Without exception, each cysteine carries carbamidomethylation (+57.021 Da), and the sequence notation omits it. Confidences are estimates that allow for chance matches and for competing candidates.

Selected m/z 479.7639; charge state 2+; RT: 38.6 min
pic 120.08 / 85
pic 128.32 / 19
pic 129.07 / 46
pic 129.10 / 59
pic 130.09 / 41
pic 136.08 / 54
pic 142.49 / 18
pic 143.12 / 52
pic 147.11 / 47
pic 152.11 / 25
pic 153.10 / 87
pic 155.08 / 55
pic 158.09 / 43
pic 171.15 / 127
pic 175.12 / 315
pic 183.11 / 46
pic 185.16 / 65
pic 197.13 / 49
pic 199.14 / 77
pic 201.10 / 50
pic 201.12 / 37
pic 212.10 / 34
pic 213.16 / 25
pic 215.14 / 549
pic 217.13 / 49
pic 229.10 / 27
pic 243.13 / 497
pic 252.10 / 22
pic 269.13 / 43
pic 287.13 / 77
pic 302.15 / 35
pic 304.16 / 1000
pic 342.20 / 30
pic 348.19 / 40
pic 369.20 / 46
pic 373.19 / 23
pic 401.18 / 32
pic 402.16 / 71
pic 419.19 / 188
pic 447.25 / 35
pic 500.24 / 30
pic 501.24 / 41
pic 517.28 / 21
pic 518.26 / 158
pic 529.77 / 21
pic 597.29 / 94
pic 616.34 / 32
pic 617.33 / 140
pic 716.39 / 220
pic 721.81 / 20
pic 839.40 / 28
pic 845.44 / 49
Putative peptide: IVEALEER [leaning]
Neutral mass: 957.513 Da
Fragment ions: 158.09 = y1-NH3; 175.12 = y1; 185.16 = a2; 213.16 = b2; 287.13 = y2-NH3; 304.16 = y2; 342.20 = b3; 617.33 = y5; 845.44 = y7
Probable co-eluting peptide: AGAPFGPGANPMHGR, 3+, precursor 479.57. Ions: 129.07 = b2; 369.20 = y3; 500.24 = y4; 597.29 = y5; 839.40 = y8

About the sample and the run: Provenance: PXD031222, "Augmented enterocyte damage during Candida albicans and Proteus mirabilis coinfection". Organisms in this study: Candida albicans and Proteus mirabilis HI4320. Sample details: strain: HI4320; medium: KBM cell culture medium; treatment: none (unconditioned medium); time: 5 h. Proteins were digested with trypsin. MS instrument: Q Exactive HF.